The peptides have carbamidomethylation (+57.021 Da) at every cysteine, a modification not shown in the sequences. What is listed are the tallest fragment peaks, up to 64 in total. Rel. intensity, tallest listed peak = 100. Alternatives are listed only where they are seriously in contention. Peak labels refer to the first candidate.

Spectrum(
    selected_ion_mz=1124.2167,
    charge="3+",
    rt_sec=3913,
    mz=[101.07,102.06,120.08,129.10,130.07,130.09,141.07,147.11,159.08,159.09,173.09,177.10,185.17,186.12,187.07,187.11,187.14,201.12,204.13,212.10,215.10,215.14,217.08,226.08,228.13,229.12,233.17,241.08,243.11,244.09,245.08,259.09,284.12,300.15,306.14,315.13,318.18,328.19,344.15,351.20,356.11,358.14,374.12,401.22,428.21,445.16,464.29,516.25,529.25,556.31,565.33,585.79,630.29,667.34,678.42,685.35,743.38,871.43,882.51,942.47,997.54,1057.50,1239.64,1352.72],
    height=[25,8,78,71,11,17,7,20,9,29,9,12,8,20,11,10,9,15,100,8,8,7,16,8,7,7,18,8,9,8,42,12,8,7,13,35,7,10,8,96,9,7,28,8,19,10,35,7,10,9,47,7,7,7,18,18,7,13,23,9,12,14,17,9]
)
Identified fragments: [(204.13, "y2+"), (351.20, "y3+"), (120.08, "Imm-F"), (129.10, "y1-H2O+"), (565.33, "y5+"), (245.08, "DE internal"), (464.29, "y4+"), (315.13, "b3+"), (159.09, "Imm-W"), (374.12, "DEE internal"), (101.07, "Imm-Q"), (882.51, "y8+"), (147.11, "y1+"), (186.12, "y2-H2O+"), (428.21, "b4+"), (678.42, "y6+"), (685.35, "b6+"), (130.09, "y1-NH3+"), (1239.64, "y11+"), (217.08, "DE-CO internal"), (201.12, "DL-CO internal"), (1057.50, "b9+"), (306.14, "TGF internal"), (871.43, "b7+"), (997.54, "y9+"), (259.09, "EE internal"), (187.07, "b2+"), (328.19, "DLV internal"), (187.11, "y2-NH3+"), (445.16, "DEEA internal"), (529.25, "b9++"), (173.09, "AT internal"), (159.08, "a2+"), (356.11, "DEE-H2O internal"), (243.11, "NQ internal"), (556.31, "b5+"), (187.14, "LT-CO internal"), (1352.72, "y12+"), (942.47, "b8+"), (102.06, "Imm-E"), (215.10, "VD internal"), (241.08, "EE-H2O internal"), (344.15, "VDE internal"), (244.09, "DQ internal"), (585.79, "b10++"), (667.34, "b6-H2O+"), (215.14, "LT internal"), (300.15, "ADL internal"), (318.18, "GFI internal"), (229.12, "DL internal"), (358.14, "NQD internal"), (228.13, "IN internal")]
Plausible peptides: {"ADQLKEWADLVDEEATGFINQDGFLTLFGK": "99%"}
Formula: C153H228N36O50 | Bonds covered: 19 of 29 | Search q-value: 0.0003

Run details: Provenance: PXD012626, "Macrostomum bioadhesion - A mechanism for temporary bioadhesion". Origin (species): Macrostomum lignano. Sample conditions: strain: DV1. Proteolysis: trypsin. Tandem mass spectra were obtained on Q Exactive by means of HCD fragmentation.